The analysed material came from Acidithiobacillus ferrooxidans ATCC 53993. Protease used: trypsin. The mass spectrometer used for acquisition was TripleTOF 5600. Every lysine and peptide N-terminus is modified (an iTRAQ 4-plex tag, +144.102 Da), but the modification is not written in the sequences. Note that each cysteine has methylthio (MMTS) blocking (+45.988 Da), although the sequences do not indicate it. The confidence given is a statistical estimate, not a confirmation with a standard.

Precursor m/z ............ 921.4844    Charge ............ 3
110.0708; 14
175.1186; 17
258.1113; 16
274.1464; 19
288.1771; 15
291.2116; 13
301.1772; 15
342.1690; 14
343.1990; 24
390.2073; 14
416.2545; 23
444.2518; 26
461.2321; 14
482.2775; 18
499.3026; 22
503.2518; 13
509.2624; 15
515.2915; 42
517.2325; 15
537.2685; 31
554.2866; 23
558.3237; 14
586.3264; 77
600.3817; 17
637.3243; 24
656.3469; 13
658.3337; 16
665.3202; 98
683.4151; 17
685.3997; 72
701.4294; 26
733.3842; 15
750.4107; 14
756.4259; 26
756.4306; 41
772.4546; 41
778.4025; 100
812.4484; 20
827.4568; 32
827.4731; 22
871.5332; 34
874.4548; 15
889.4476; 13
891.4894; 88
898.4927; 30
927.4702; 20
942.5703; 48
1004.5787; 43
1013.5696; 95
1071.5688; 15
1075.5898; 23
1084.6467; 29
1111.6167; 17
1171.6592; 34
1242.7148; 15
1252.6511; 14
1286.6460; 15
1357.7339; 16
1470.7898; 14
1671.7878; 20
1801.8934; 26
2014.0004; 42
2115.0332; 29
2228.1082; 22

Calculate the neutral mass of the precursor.
The m/z less the proton mass (1.00728), all multiplied by 3, is 2761.431 Da.

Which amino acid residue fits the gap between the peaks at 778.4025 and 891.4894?
A residue mass of 113.0841, that of leucine or isoleucine (L/I), matches the observed gap of 113.0869.

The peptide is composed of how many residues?
The peptide is 27 residues long.

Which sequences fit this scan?
1) MFNQILLAADGSDASAAAVATAIGLAR [0.99]

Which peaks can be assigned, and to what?
175.12 is y1 +R | 416.25 is y4 +GLA | 600.38 is y6 +AI | 701.43 is y7 +T | 772.45 is y8 +A | 871.53 is y9 +V | 942.57 is y10 +A | 1084.65 is y12 +AA | 1171.66 is y13 +S | 1242.71 is y14 +A | 1357.73 is y15 +D | 537.27 is b3 +MFN | 665.32 is b4 +Q | 778.40 is b5 +I | 891.49 is b6 +L | 1004.58 is b7 +L | 683.42 is y7-H2O | 874.45 is b6-NH3 | 509.26 is a3 | 637.32 is a4 | 750.41 is a5 | 343.20 is int. AVAT